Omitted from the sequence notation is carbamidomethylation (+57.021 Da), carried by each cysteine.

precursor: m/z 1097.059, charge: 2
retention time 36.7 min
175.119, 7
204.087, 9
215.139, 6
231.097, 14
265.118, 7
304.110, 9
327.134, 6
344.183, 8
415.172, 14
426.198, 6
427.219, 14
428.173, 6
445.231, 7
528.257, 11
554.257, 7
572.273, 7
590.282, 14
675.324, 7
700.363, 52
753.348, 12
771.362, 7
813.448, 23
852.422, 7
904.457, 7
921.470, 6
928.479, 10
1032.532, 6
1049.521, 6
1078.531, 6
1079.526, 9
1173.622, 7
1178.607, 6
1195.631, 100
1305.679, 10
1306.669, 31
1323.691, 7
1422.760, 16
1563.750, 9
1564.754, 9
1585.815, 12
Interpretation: TELTYYVQPGLDLPAEQQK - very high, 99%
Mods: none | Molecular formula: C99H153N23O33 | Monoisotopic mass: 2192.1001 Da | Matched intensity: 74% | Backbone bonds with an ion: 10 of 18 | Neutral mass: 2192.103 Da | Order not fixed by the main ion series: T1-E2, P9-L11, P14-K19
What each peak is:
215.14: int. LT
231.10: b2
265.12: int. TY
327.13: int. YY
344.18: b3
426.20: int. PAEQ
427.22: b4-H2O
445.23: b4
554.26: int. YYVQ
590.28: b5-H2O
700.36: y6
753.35: b6-H2O
771.36: b6
813.45: y7
852.42: b7-H2O
928.48: y8
1178.61: y11-NH3
1195.63: y11
1305.68: y12-H2O
1306.67: y12-NH3
1323.69: y12
1422.76: y13
1585.82: y14

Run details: The material is from Pocillopora acuta. The study asks which coral proteins change at the onset of metamorphosis, from swimming planula to the metamorphosis-committed settler (stage 4). Pools of larvae from distinct brooding Pocillopora acuta parent colonies were sampled at both stages to consider maternal carry-over effects. Protease: trypsin. Acquired on Q Exactive HF with HCD.